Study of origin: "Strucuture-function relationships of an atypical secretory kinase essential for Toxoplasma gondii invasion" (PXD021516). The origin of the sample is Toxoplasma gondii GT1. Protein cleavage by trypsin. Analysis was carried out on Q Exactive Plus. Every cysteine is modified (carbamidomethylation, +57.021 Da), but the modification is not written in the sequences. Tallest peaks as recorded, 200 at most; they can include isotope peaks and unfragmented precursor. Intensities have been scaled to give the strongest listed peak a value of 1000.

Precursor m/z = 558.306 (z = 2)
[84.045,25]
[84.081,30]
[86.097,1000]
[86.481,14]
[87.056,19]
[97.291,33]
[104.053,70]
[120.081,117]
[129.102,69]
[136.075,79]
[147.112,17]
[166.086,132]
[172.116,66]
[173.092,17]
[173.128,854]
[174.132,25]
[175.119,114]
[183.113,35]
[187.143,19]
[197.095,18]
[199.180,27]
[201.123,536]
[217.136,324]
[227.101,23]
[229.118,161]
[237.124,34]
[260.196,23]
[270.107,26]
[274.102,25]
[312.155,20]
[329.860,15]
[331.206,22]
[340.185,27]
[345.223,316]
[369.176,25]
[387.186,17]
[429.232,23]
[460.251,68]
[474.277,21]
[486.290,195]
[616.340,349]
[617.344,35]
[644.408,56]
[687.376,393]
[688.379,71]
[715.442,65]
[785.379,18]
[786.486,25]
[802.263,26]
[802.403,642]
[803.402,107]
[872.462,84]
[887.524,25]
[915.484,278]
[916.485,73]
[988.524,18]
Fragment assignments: y1 = 175.119, y3 = 345.223, y4 = 460.251, y6 = 616.340, y7 = 687.376, y8 = 802.403, y9 = 915.484, b2 = 201.123, b4 = 429.232, y8-NH3 = 785.379, b2-H2O = 183.113, a2 = 173.128, int ID = 229.118, immonium L/I = 86.097, a2 isotope = 174.132, y6 isotope = 617.344, y7 isotope = 688.379, y8 isotope = 803.402, y9 isotope = 916.485
Sequence: SLIDAGVDGLR [99%]
Modifications: none | Calculated mass: 1114.5982 Da | Backbone bonds with an ion: 7 of 10 | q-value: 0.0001 | Protein match: Inosine-5'-monophosphate dehydrogenase (Q4VRV8) | Protein positions: 296-306 | Species: Toxoplasma gondii | Order not fixed by the main ion series: S1-L2, G6-V7, G9-L10